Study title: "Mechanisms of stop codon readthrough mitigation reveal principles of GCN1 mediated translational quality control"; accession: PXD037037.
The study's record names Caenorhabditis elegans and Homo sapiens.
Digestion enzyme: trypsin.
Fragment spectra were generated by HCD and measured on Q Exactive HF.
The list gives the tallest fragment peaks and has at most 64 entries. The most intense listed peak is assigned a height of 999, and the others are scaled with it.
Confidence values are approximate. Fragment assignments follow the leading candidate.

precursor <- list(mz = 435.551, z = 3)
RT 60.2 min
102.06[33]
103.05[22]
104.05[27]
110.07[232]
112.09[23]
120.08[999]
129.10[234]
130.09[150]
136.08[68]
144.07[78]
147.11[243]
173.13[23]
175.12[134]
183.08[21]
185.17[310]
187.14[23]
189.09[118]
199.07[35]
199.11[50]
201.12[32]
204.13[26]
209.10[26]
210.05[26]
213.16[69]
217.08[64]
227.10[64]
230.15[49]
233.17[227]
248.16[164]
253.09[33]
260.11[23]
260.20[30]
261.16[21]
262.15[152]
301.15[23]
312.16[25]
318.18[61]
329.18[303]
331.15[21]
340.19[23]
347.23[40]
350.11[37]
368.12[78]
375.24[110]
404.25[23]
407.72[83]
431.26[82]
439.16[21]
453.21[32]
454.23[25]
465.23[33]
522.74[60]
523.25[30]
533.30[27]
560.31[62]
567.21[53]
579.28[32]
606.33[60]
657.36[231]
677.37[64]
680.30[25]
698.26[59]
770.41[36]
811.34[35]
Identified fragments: immonium M 104.05, immonium H 110.07, immonium F 120.08, y_1-H2O+ 129.10, y_1-NH3+ 130.09, y_1+ 147.11, int. VT-CO 173.13, int. VT 201.12, int. HA 209.10, y_2-H2O+ 230.15, a_2+ 233.17, y_2+ 248.16, int. DH 253.09, int. GAM 260.11, b_2+ 261.16, int. AGAM 331.15, y_3+ 347.23, int. DDH 368.12, y_8++ 407.72, int. DDHA 439.16, y_9++ 465.23, y_10++ 522.74, y_11++ 579.28, y_6+ 606.33, y_7+ 677.37
Top candidate: FIDDHAGAMVTK
Posterior probability: 99%
Close rivals: n/a
Calculated monoisotopic mass: 1303.6231 Da; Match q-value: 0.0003; From protein: Innexin-3 (inx-3, Q19746); Species: Caenorhabditis elegans; Observed mass: 1303.631 Da; Stretches of unproven order: G7-M9